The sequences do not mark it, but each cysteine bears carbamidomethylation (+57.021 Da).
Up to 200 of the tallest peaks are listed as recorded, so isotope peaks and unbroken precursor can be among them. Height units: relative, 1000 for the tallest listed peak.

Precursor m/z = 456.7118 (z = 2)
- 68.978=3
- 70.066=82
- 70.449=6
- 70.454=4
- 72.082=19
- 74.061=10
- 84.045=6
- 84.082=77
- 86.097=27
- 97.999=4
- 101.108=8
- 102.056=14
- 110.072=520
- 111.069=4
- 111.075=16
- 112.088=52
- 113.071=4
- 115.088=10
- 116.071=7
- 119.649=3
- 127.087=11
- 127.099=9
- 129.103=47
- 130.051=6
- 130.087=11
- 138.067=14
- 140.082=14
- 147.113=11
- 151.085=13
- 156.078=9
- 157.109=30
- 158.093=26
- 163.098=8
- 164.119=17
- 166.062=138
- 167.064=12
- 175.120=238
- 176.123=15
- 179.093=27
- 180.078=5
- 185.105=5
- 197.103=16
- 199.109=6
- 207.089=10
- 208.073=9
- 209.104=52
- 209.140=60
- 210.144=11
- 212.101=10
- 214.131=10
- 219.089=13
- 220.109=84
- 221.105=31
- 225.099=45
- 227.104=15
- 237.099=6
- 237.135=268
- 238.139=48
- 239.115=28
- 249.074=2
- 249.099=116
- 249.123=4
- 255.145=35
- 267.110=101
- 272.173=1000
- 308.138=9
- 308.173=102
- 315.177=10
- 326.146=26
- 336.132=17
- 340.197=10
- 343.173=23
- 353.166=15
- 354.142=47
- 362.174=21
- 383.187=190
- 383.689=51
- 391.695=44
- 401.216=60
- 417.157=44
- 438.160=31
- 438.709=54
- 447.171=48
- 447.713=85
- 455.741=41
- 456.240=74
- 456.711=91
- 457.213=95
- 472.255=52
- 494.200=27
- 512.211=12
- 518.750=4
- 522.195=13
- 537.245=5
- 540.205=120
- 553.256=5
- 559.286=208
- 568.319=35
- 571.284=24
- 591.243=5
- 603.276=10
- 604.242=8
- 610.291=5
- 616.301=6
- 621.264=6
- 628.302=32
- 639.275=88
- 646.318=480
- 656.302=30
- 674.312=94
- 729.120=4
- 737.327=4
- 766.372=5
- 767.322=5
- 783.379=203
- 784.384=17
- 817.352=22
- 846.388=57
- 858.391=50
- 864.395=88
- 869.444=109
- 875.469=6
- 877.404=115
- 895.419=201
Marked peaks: 70.066 P immonium, 84.045 E-H2O immonium, 102.056 a1, 110.072 H immonium, 111.075 H immonium isotope, 112.088 R-NH3 immonium, 130.051 b1, 157.109 y1-H2O, 158.093 y1-NH3, 175.120 y1, 176.123 y1 isotope, 197.103 int. HS-CO, 199.109 int. PE-CO, 207.089 int. HS-H2O, 225.099 int. HS, 227.104 int. PE, 239.115 a2, 249.099 b2-H2O, 267.110 b2, 326.146 a3, 336.132 b3-H2O, 354.142 b3, 383.187 y7-H2O++, 383.689 y7-H2O++ isotope, 401.216 y3, 447.713 parent-H2O++, 456.711 parent++, 457.213 parent++ isotope, 472.255 y4, 494.200 b5-H2O, 512.211 b5, 559.286 y5, 628.302 y6-H2O, 646.318 y6, 783.379 y7, 784.384 y7 isotope
Candidates:
  [Acetyl]-SHSSAPER, 95%
Explained intensity: 44% | Cleavages seen: 6 of 7 | Precursor neutral mass: 911.409 Da | Order not shown by the fragments: P6-E7

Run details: Sample from Enterobacter cloacae. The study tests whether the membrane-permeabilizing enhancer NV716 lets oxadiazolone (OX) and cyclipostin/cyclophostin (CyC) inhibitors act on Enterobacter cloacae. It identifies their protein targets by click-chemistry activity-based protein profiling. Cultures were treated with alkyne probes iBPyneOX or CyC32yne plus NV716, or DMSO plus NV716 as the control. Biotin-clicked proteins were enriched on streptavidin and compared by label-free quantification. Experimental condition: strain: ATCC 23355; material: cell lysate; extract: streptavidin enrichment of click-labelled proteins. Peptides were generated by digestion with trypsin. Data acquired on Q Exactive Plus. Multiply charged fragments may be listed at their singly charged m/z, since the data were charge-deconvoluted.